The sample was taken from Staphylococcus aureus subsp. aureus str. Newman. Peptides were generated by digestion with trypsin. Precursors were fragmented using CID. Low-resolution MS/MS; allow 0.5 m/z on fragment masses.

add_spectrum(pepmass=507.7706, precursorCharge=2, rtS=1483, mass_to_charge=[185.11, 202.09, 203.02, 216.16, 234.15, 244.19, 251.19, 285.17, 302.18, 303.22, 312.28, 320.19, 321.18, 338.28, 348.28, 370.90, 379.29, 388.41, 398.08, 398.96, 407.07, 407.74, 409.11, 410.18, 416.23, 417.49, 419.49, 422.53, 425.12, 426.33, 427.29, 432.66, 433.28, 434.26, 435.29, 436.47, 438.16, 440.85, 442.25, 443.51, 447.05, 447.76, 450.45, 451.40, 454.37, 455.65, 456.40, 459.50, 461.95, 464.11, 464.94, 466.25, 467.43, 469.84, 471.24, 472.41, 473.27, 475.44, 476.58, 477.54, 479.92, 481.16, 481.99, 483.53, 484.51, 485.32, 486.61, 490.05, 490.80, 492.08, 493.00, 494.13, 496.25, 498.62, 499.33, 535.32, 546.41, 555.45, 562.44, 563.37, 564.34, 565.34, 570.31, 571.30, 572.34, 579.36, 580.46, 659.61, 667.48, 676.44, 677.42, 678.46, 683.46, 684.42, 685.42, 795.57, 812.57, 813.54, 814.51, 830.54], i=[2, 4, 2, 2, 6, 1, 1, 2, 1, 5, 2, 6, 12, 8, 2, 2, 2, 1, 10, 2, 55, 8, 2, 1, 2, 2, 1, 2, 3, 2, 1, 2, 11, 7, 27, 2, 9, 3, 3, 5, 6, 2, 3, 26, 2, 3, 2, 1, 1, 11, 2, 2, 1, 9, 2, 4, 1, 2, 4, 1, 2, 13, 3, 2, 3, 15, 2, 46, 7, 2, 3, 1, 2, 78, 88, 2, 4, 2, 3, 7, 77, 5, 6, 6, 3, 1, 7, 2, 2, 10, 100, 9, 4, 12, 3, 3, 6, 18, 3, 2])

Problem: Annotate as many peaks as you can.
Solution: y5 = 677.42, precursor-H2O^2+ = 498.62, y4 = 564.34, y6^2+ or b7-H2O^2+ = 407.07, y3 = 435.29, b4 = 451.40, y6 = 813.54, b3-NH3 = 321.18, b4-H2O = 433.28, y5 isotope = 678.46, b3 = 338.28, b5 = 580.46, b5-NH3 = 563.37, b7-H2O = 812.57, b3-H2O = 320.19, y4 isotope = 565.34, b2 = 202.09, y4-H2O = 546.41, b5-H2O = 562.44, y6 isotope = 814.51, y6-H2O = 795.57, y2 = 348.28, y3 isotope = 436.47

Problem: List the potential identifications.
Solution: SNK[+8.0142]LESYR[+10.0083]
Match probability: 99%

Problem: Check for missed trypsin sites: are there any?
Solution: No site was missed.

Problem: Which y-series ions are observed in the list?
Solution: y2, y3, y4, y5 and y6.

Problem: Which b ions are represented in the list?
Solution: b2, b3, b4 and b5.